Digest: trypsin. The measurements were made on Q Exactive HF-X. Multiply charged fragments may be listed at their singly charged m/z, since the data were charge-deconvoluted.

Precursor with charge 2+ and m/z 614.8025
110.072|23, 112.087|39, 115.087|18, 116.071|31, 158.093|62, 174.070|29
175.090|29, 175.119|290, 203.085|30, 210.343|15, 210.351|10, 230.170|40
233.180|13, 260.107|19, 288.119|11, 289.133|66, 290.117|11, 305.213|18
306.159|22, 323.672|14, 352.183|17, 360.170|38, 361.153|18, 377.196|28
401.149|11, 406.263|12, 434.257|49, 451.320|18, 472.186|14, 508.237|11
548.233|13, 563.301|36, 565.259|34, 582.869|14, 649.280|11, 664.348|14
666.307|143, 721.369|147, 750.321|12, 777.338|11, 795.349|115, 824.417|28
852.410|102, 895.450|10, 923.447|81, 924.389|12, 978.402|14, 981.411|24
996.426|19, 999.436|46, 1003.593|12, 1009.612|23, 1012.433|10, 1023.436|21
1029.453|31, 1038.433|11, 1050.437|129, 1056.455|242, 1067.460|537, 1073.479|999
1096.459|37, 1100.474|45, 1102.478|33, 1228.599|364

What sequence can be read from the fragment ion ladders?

The 2+ precursor ion, m/z 614.8025, has neutral mass 1227.590 Da.

The y series is read from the C-terminus and starts from water plus a proton (19.018):
y1 175.119: +156.101 = R
y2 306.159: +131.040 = M
y3 377.196: +71.037 = A
y4 508.237: +131.041 = M
y5 565.259: +57.022 = G
y6 666.307: +101.048 = T
y7 795.349: +129.042 = E
Interval from the last y ion to the full peptide (MH+): 433.25 = E with the terminal +304.21

For the b series, read from the N-terminus and start from a proton (1.007):
b1 434.257: +433.250 = E with the terminal +304.21
b2 563.301: +129.044 = E
b3 664.348: +101.047 = T
b4 721.369: +57.021 = G
b5 852.410: +131.041 = M
b6 923.447: +71.037 = A
From the final b ion to the full peptide (MH+, water subtracted): 287.14 = possibly M + R, or T + W (order not shown)

Assigned peptide [TMTpro]-EETGMAMR, theoretical mass 1227.591 Da.

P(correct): 99%
Identified fragments: p 1228.60, y1 175.12, b4 721.37, y6 666.31, y7 795.35, b5 852.41, b6 923.45, y2-NH3 289.13, y1-NH3 158.09, b1 434.26, R-NH3 immonium 112.09, y3-NH3 360.17, b2 563.30, y5 565.26, y3 377.20, a5 824.42, y2 306.16, internal-GMA 260.11, whole tag 305.21, internal-TGMA 361.15, b3 664.35, y5-NH3 548.23, a1 406.26, y6-NH3 649.28, internal-ETG 288.12, internal-TGM 290.12, y7-H2O 777.34, y4 508.24, a6 895.45